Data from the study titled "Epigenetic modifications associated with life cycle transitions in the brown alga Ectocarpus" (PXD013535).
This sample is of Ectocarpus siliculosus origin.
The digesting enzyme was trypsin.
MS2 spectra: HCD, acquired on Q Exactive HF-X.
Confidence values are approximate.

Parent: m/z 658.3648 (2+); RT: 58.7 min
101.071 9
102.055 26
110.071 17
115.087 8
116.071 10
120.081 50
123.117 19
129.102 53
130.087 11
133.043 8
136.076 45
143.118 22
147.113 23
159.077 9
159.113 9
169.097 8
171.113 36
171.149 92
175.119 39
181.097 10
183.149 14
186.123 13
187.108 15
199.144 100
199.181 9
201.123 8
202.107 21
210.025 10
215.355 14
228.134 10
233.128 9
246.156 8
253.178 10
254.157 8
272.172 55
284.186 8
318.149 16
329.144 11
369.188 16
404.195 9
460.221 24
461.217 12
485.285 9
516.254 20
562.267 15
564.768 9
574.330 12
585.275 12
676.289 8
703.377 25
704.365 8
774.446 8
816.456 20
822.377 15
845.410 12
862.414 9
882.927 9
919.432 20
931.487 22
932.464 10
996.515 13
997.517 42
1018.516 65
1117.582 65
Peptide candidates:
#1 VVVSDIENTIAR	0.99
Mods: none | Elemental formula: C56H98N16O20 | Mass error: +0.5 ppm | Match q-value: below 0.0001 | From protein: phosphatidate phosphatase (Lipin, D7G275) | Residues: 1163-1174 | Taxon: Ectocarpus siliculosus | Order not fixed by the main ion series: N8-I10
Interpreted peaks:
m/z 102.06: immonium E
m/z 171.15: a_2
m/z 175.12: y_1
m/z 199.14: b_2
m/z 246.16: y_2
m/z 574.33: y_5
m/z 703.38: y_6
m/z 816.46: y_7
m/z 931.49: y_8
m/z 1018.52: y_9
m/z 1117.58: y_10